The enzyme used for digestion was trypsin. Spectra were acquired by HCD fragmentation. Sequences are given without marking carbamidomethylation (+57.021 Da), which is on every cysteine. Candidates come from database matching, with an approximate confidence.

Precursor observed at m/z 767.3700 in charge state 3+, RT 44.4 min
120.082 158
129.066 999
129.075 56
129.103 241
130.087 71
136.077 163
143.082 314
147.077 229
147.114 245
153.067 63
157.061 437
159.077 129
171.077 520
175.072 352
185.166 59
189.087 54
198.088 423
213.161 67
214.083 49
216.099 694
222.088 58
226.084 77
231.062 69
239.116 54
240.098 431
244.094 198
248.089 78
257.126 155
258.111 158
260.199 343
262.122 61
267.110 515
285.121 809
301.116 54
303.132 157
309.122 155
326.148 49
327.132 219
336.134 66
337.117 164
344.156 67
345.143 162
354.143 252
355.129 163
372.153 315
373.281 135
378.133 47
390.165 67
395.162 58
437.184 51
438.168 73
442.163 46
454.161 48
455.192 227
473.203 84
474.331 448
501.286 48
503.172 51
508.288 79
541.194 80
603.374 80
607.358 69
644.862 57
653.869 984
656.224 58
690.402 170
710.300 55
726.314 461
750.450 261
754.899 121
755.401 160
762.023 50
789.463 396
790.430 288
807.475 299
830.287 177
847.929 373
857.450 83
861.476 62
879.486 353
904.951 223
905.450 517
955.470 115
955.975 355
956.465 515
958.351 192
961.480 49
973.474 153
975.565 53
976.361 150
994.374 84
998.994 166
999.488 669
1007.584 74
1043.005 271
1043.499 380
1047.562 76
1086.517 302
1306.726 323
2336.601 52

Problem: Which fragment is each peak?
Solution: 120.082: imm. F, 129.066: b2, 129.103: y1-18, 130.087: y1-17, 147.077: SS-28 internal, 147.114: y1, 157.061: SS-18 internal, 159.077: AS internal, 171.077: ST-18 internal, 175.072: SS internal, 189.087: ST internal, 198.088: b3-18, 216.099: b3, 231.062: N[Deamidated]D internal, 260.199: y2, 285.121: b4-18, 303.132: b4, 372.153: b5-18, 373.281: y3, 390.165: b5, 473.203: b6-18, 474.331: y4, 603.374: y5, 644.862: y11-18^2+, 653.869: y11^2+, 750.450: y6, 754.899: y13^2+, 755.401: y13^2+ M+1, 847.929: y15^2+, 861.476: y7-18, 879.486: y7, 905.450: y16^2+, 955.975: y17^2+, 976.361: b11-18, 994.374: b11, 999.488: y18^2+, 1007.584: y8, 1043.005: y19^2+, 1043.499: y19^2+ M+1, 1086.517: y20^2+, 1306.726: y11

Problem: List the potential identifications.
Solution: GASSSTN[Deamidated]DASDPTTKEFETLIK - confident, 99%